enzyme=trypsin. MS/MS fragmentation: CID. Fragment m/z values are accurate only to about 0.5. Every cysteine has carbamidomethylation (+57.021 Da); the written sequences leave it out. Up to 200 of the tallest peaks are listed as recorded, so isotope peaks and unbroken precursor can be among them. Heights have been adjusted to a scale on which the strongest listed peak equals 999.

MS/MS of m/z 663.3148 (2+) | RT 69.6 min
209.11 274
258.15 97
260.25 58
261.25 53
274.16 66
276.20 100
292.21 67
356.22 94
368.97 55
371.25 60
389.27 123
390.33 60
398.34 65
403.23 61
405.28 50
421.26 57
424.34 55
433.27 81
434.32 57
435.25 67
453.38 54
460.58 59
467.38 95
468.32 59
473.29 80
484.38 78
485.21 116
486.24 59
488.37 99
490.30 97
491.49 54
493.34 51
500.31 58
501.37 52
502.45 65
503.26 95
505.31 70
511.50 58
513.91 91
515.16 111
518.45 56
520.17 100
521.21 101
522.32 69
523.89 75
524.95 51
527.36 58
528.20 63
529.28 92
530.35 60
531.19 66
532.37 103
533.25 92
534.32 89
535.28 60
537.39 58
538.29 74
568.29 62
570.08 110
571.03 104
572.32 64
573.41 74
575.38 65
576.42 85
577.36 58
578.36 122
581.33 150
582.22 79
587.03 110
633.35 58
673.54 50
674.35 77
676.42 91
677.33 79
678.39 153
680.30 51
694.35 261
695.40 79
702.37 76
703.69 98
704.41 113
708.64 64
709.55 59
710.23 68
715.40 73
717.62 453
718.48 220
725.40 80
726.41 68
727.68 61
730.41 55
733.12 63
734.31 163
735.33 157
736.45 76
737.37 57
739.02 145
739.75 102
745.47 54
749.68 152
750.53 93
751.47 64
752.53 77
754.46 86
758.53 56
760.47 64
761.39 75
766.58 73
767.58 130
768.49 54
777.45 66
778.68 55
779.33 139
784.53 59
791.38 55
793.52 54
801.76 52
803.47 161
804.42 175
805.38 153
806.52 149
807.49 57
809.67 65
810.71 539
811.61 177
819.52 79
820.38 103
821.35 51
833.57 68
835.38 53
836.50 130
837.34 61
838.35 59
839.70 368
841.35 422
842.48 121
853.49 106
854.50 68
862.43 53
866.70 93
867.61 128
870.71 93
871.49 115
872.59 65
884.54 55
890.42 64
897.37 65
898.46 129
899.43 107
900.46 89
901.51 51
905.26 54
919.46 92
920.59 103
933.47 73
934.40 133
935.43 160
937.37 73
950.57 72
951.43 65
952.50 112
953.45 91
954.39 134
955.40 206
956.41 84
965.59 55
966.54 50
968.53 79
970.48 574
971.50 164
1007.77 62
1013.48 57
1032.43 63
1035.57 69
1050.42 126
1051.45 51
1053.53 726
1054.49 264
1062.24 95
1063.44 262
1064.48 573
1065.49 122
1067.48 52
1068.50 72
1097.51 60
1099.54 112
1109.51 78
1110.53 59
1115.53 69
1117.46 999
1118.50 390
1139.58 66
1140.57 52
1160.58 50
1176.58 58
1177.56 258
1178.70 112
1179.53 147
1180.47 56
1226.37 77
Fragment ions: y2 = 276.20, y3 = 389.27, y4 = 490.30, y6 = 694.35, y7 = 841.35, y8 = 970.48, y9 = 1117.46, b2 = 209.11, b3 = 356.22, b4 = 485.21, b6 = 779.33, b8 = 937.37, b9 = 1050.42, b10 = 1179.53, y2-H2O = 258.15, y3-H2O = 371.25, y5-H2O = 529.28, y8-H2O = 952.50, y9-H2O = 1099.54, b9-H2O = 1032.43, y6 iso1 = 695.40, y7 iso1 = 842.48, y8 iso1 = 971.50, b9 iso1 = 1051.45, y9 iso1 = 1118.50, b10 iso1 = 1180.47
Potential peptides:
- AHM(+15.99)EFFGTIEK (99%)
Chemical formula: C60H88N14O18S
Error: +2.2 ppm
Measured neutral mass: 1324.615 Da
Order not shown by the fragments: A1-H2